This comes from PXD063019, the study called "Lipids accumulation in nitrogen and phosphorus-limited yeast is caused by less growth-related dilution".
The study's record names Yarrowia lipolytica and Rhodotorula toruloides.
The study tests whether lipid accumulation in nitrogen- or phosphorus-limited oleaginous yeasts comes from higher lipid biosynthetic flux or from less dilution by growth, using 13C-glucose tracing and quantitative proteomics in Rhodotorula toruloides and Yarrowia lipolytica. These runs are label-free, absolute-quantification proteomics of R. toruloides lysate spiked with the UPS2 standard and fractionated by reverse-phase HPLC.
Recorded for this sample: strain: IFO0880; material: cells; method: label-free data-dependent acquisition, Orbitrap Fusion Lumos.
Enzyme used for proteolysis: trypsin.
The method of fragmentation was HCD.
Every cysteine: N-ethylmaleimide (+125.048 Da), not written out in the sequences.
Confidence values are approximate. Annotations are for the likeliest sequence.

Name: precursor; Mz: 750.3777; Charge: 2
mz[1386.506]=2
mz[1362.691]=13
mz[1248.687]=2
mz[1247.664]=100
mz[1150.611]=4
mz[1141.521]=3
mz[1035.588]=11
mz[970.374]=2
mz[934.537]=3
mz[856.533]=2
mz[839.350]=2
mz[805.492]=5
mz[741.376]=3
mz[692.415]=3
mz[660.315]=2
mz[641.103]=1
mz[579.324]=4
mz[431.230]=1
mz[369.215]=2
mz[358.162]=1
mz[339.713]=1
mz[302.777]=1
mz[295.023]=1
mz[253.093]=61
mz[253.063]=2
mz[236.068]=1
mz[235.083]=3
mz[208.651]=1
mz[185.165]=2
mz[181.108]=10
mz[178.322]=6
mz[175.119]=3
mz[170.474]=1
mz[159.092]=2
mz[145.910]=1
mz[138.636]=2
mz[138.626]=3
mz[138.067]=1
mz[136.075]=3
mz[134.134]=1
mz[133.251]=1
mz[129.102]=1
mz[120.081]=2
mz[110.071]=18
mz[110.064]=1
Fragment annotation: y11 at 1247.664, b2 at 253.093, immonium H at 110.071, y12 at 1362.691, y9 at 1035.588, y7 at 805.492, y5 at 579.324, y10 at 1150.611, y1 at 175.119, b2-H2O at 235.083, y6 at 692.415, immonium Y at 136.075, precursor-H2O(2+) at 741.376, y8 at 934.537, b10 at 1141.521
Proposed peptide: HDPDTELLGYLAR (prob. 0.99)
PTMs: none; Bonds covered: 10 of 12; Measured neutral mass: 1498.741 Da; Residues whose order the peaks leave open: G9-Y10, L11-A12